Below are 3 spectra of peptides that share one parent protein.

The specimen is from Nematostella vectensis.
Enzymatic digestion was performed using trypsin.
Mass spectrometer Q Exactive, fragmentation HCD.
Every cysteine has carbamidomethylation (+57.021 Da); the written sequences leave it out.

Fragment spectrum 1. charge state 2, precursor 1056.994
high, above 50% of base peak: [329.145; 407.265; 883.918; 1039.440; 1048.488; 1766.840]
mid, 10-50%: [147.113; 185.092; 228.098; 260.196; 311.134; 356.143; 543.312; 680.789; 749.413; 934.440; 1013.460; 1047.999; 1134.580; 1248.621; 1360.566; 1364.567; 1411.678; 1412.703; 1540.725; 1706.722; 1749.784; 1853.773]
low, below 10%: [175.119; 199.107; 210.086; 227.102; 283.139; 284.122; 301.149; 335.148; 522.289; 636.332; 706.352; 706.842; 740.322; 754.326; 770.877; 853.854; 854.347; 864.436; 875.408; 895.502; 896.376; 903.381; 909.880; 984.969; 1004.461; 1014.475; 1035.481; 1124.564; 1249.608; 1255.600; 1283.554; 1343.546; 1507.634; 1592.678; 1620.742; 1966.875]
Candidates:
  GSTTPEEYNGGRDINDFIK	almost certain, 99%
Peak labels: y1+ +K = 147.113; y2+ +I = 260.196; y3+ +F = 407.265; y4+ +D = 522.289; y5+ +N = 636.332; y6+ +I = 749.413; y7+ +D = 864.436; y10+ +GGR = 1134.580; y11+ +N = 1248.621; y12+ +Y = 1411.678; y12++ = 706.352; y13+ +E = 1540.725; y13++ = 770.877; y15+ +PE = 1766.840; y15++ = 883.918; y16++ +T = 934.440; y17++ +T = 984.969; b13+ = 1364.567; b16+ +IND = 1706.722; b16++ = 853.854; b17+ +F = 1853.773; b18+ +I = 1966.875; y15-NH3+ = 1749.784; y15-NH3++ = 875.408; b3-H2O+ = 228.098; b4-H2O+ = 329.145; p-H2O++ = 1047.999; p-NH3++ = 1048.488; int TP = 199.107; int PE = 227.102; int PEE = 356.143

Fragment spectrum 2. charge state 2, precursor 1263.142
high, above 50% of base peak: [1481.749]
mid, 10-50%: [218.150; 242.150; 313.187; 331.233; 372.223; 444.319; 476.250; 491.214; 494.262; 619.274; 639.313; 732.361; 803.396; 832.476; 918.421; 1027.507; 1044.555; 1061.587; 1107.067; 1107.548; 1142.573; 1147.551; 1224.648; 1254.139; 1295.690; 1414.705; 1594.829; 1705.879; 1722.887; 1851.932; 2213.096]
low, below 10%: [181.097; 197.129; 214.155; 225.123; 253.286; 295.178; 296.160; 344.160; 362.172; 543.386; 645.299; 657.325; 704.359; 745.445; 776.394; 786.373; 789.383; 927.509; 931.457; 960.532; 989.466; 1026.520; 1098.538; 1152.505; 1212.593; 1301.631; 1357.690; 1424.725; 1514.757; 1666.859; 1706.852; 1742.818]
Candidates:
  QLAPTYEQLGEAYTQSSDVIIAK	almost certain, 99%
Peak labels: y2+ +AK = 218.150; y3+ +I = 331.233; y4+ +I = 444.319; y5+ +V = 543.386; y7+ +SD = 745.445; y8+ +S = 832.476; y9+ +Q = 960.532; y10+ +T = 1061.587; y11+ +Y = 1224.648; y12+ +A = 1295.690; y13+ +E = 1424.725; y14+ +G = 1481.749; y15+ +L = 1594.829; y16+ +Q = 1722.887; y17+ +E = 1851.932; y20+ +PTY = 2213.096; y21++ +A = 1142.573; b2+ +QL = 242.150; b3+ +A = 313.187; b7+ = 803.396; b8+ +Q = 931.457; b12+ = 1301.631; y13-NH3++ = 704.359; y16-NH3+ = 1705.879; y20-NH3++ = 1098.538; b2-NH3+ = 225.123; b3-H2O+ = 295.178; b3-NH3+ = 296.160; b5-NH3+ = 494.262; b6-NH3+ = 657.325; b7-NH3+ = 786.373; b9-H2O+ = 1026.520; b9-NH3+ = 1027.507; b11-H2O+ = 1212.593; a2+ = 214.155; p-H2O++ = 1254.139; int PTY-H2O = 344.160; int PTY = 362.172; int PTYE = 491.214; int PTYEQ = 619.274; int PTYEQL = 732.361

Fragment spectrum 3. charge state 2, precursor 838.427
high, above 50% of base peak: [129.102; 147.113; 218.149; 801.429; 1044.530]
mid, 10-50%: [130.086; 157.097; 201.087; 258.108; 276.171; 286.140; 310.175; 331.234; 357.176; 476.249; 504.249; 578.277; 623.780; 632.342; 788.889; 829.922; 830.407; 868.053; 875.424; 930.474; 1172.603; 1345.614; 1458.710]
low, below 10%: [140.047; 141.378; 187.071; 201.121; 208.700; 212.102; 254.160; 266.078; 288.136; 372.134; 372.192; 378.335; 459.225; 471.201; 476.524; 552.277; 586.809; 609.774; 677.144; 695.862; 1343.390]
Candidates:
  VGEAFKNEPNCVIAK	almost certain, 99%
Peak labels: y1+ +K = 147.113; y2+ +A = 218.149; y3+ +I = 331.234; y7+ = 801.429; y8+ +E = 930.474; y9+ +N = 1044.530; y10+ +K = 1172.603; y10++ = 586.809; y12++ +AF = 695.862; y14++ +GE = 788.889; b2+ +VG = 157.097; b3+ +E = 286.140; b4+ +A = 357.176; b5+ +F = 504.249; b6+ +K = 632.342; b8+ +NE = 875.424; b11++ +PNC = 623.780; b12+ +V = 1345.614; b13+ +I = 1458.710; y1-NH3+ = 130.086; y2-NH3+ = 201.121; a2+ = 129.102; a5+ = 476.249; p-NH3++ = 829.922; int GE = 187.071; int EA = 201.087; int PN = 212.102; int GEA = 258.108; int FK = 276.171; int PNC = 372.134; int PNCV = 471.201

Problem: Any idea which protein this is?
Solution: protein disulfide-isomerase (NEMVEDRAFT_v1g239368, A7RMG9).

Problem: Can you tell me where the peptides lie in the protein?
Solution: QLAPTYEQLGEAYTQSSDVIIAK (56-78), GSTTPEEYNGGRDINDFIK (105-123), VGEAFKNEPNCVIAK (183-197).

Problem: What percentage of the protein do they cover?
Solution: Of 363 residues, they cover 57 (16%).